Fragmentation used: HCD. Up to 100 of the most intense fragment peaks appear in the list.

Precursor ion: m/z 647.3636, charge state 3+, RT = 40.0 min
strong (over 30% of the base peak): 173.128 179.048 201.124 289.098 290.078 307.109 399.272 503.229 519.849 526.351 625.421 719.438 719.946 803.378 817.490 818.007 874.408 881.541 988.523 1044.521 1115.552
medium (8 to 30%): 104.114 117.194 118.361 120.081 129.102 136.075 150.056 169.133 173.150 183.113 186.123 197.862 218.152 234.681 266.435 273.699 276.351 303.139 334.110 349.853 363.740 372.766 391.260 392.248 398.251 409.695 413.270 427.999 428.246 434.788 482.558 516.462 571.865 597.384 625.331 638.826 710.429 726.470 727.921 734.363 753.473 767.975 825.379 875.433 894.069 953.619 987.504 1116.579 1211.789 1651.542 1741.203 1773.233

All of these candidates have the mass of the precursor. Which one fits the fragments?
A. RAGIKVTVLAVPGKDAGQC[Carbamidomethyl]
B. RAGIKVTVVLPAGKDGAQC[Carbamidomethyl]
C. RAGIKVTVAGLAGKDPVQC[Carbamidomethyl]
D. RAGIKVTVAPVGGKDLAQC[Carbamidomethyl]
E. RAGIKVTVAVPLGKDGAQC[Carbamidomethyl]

C, which is RAGIKVTVAGLAGKDPVQC[Carbamidomethyl].

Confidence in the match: confident, 99%
Interpreted peaks:
* 874.408 = y8
* 1044.521 = y10
* 803.378 = y7
* 179.048 = y1
* 290.078 = y2-NH3
* 503.229 = y4
* 307.109 = y2
* 1115.552 = y11
* 817.490 = b17²⁺
* 625.421 = b6
* 289.098 = y2-H2O
* 173.128 = internal-VT-CO
* 719.946 = b15²⁺ isotope
* 881.541 = b18²⁺
* 526.351 = b5
* 201.124 = internal-VT
* 719.438 = b15²⁺
* 987.504 = y9
* 767.975 = b16²⁺
* 413.270 = b8²⁺
* 398.251 = b4
* 726.470 = b7
* 363.740 = b7²⁺
* 186.123 = internal-GK
* 183.113 = internal-VT-H2O
* 710.429 = b15-H2O²⁺